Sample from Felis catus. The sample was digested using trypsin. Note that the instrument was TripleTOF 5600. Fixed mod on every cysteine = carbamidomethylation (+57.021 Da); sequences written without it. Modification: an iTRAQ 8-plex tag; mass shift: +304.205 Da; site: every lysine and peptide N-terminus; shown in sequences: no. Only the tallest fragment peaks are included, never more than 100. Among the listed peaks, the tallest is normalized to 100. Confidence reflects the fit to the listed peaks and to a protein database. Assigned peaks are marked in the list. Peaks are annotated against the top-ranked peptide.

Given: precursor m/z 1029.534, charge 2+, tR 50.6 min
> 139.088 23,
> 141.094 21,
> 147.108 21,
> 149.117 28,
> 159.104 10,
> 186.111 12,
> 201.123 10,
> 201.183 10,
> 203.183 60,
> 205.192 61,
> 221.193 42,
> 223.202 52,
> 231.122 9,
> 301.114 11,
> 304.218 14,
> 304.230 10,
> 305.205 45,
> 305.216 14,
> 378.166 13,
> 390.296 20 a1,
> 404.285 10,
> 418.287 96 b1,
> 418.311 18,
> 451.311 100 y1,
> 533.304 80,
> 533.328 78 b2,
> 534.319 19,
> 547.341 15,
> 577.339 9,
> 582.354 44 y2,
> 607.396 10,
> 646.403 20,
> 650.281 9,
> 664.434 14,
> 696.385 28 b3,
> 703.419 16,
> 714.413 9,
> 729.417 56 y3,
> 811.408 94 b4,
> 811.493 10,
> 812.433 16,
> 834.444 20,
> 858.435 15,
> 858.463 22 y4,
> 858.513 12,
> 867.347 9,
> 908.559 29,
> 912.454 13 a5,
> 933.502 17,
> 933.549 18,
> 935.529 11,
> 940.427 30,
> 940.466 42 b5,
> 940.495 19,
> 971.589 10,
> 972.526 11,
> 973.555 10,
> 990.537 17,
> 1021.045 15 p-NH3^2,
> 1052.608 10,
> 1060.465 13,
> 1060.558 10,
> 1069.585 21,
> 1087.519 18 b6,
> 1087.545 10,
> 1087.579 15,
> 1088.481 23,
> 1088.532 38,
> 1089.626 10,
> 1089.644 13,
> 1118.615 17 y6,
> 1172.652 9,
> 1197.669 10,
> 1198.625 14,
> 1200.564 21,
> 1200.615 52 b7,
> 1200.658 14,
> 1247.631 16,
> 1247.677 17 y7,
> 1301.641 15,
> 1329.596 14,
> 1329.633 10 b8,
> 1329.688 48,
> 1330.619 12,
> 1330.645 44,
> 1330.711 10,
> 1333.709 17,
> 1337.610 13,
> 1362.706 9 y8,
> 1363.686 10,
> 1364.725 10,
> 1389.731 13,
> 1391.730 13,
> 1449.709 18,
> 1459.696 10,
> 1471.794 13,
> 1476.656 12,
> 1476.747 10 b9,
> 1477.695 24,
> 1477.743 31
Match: IDYDEFLEFMK (confidence 99%)
Modified residues: only the fixed ones; Molecular formula: C82[13C]14H144N18[15N]2O27S; Calculated monoisotopic mass: 2057.0641 Da; Share of listed intensity explained: 33%; Protein: Troponin C, slow skeletal and cardiac muscles (TNNC1, A0ABI8A9P0); Protein positions: 204-214